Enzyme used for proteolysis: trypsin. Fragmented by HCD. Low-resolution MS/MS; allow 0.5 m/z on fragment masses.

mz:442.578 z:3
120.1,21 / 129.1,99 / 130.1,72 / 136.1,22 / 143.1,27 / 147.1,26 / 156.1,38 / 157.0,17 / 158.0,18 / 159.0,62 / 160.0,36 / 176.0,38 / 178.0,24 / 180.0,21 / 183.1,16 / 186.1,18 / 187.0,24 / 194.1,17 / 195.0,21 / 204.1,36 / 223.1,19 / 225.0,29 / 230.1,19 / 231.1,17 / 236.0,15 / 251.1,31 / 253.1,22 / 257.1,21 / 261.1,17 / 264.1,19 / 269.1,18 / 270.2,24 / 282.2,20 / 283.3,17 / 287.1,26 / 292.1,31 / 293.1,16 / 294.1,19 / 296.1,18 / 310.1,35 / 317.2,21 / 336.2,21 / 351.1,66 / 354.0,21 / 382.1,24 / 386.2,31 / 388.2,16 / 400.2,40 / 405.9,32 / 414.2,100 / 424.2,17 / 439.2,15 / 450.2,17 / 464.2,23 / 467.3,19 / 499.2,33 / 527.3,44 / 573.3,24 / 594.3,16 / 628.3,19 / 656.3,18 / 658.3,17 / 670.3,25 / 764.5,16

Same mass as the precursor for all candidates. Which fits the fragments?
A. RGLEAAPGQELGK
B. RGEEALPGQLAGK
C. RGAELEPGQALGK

C; RGAELEPGQALGK.

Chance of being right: 0.99
Labelled peaks: 414.2 = b4 | 129.1 = a1 or y1-H2O | 527.3 = b5 | 400.2 = y8^2+ | 204.1 = y2 | 405.9 = b8^2+ | 143.1 = b3^2+ | 147.1 = y1 | 287.1 = y6^2+ | 670.3 = y7 | 573.3 = y6 | 336.2 = y7^2+ | 317.2 = y3 | 656.3 = b6 | 186.1 = a2 or y2-H2O | 388.2 = y4